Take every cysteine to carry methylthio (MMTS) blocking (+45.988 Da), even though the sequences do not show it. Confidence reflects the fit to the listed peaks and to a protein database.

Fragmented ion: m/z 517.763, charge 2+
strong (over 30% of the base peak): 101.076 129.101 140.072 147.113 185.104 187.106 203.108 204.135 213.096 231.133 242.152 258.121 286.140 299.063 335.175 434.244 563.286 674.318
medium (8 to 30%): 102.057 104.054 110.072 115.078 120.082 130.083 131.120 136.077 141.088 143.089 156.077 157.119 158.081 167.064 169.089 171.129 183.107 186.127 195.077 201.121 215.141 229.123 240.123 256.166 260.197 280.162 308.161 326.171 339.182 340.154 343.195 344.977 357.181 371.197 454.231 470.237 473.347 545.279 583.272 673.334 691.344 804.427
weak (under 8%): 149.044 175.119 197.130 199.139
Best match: ETLQEVMGK (confidence 0.99)
Modifications: none
Elemental formula: C43H75N11O16S
Calculated mass: 1033.5114 Da
Bonds covered: 7 of 8
Fragment assignments: a1+ = 102.057, imm(M) = 104.054, y1-H2O+ = 129.101, y1+ = 147.113, y2-NH3+ = 187.106, y2+ = 204.135, b3-H2O+ = 326.171, y3+ = 335.175, internal TLQ = 343.195, y4+ = 434.244, b4-H2O+ = 454.231, y5-H2O+ = 545.279, y5+ = 563.286, b5-H2O+ = 583.272, y6-H2O+ = 673.334, y6-NH3+ = 674.318, y6+ = 691.344, y7+ = 804.427

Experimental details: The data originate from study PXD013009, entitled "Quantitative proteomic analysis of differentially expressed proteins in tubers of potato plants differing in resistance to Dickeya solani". The origin of the sample is Solanum tuberosum. Lyophilized tuber tissue solubilized in ammonium bicarbonate/SDS, acetone precipitated, Lys-C and trypsin digested; nanoACQUITY BEH C18 nano-LC (5-35% acetonitrile, 180 min) coupled to Q Exactive, data-dependent MS/MS. Recorded for this sample: material: tuber tissue. Protease used: trypsin. The instrument was Q Exactive.